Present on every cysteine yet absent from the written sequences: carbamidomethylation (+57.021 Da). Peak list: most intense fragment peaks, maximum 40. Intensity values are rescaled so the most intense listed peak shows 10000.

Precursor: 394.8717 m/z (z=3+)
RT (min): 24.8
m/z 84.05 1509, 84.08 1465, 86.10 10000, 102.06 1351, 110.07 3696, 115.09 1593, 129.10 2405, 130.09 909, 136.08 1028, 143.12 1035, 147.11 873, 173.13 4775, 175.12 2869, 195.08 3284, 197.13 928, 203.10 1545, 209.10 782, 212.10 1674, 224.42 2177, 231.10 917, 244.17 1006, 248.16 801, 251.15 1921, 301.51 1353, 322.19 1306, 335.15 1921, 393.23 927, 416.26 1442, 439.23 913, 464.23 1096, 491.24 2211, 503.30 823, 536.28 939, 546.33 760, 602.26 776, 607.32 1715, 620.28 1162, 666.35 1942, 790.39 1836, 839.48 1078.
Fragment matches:
* 175.12 = y(1)
* 335.15 = y(2)
* 491.24 = y(4)
* 620.28 = y(5)
* 790.39 = y(7)
* 464.23 = y(8)(2+)
* 393.23 = b(4)
* 115.09 = a(2)
* 322.19 = int(ALH)
* 84.05 = imm E-H2O
* 86.10 = imm L/I
* 102.06 = imm E
* 110.07 = imm H
Putative peptide: AALHAVEGVCR
Match confidence: highly likely, 90%
Modifications: only the fixed ones | Theoretical neutral mass: 1181.5975 Da | Matched intensity: 44% | Cleavages seen: 6 of 10 | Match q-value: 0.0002 | Residues whose order the peaks leave open: A1-L3, A5-V6, G8-V9

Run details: The sample material stems from Streptomyces peucetius subsp. caesius. Digestion: trypsin. Fragmentation was carried out by HCD, with Q Exactive HF as the instrument.